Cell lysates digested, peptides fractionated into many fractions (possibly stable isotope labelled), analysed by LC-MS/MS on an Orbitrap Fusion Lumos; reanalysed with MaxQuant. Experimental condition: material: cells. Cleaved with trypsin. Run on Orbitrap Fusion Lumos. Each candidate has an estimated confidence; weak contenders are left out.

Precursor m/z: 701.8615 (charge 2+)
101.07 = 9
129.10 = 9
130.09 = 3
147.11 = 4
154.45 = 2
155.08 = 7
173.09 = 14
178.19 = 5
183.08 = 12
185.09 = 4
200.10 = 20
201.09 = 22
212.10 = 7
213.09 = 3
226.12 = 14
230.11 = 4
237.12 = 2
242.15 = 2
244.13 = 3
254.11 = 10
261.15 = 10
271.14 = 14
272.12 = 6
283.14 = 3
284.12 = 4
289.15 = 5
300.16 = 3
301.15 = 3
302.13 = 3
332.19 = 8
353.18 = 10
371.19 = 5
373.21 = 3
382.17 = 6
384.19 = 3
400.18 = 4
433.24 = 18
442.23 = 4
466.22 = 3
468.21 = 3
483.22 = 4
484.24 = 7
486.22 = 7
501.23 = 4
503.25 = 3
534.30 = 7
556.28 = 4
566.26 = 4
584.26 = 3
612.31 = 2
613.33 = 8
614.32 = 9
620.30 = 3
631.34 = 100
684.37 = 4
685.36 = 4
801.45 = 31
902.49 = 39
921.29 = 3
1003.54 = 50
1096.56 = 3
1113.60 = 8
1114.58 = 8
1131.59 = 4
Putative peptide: EAAQTTVAPTTANK
Est. probability: 99%
Also possible: none
Precursor neutral mass: 1401.708 Da | Order taken from the database: E1-A2, V7-A8
Ions assigned: 101.07: immonium Q, 129.10: y1-H2O+, 130.09: y1-NH3+, 147.11: y1+, 173.09: a2+, 183.08: b2-H2O+, 200.10: internal AQ, 201.09: b2+, 212.10: internal QT-H2O, 230.11: internal QT, 244.13: a3+, 254.11: b3-H2O+, 261.15: y2+, 271.14: internal AAQ, 272.12: b3+, 300.16: internal PTT, 301.15: internal AQT, 332.19: y3+, 371.19: internal APTT, 373.21: internal TTVA, 382.17: b4-H2O+, 400.18: b4+, 433.24: y4+, 483.22: b5-H2O+, 501.23: b5+, 534.30: y5+, 584.26: b6-H2O+, 613.33: y6-H2O+, 614.32: y6-NH3+, 631.34: y6+, 684.37: y7-H2O+, 685.36: y7-NH3+, 801.45: y8+, 902.49: y9+, 1003.54: y10+, 1113.60: y11-H2O+, 1114.58: y11-NH3+, 1131.59: y11+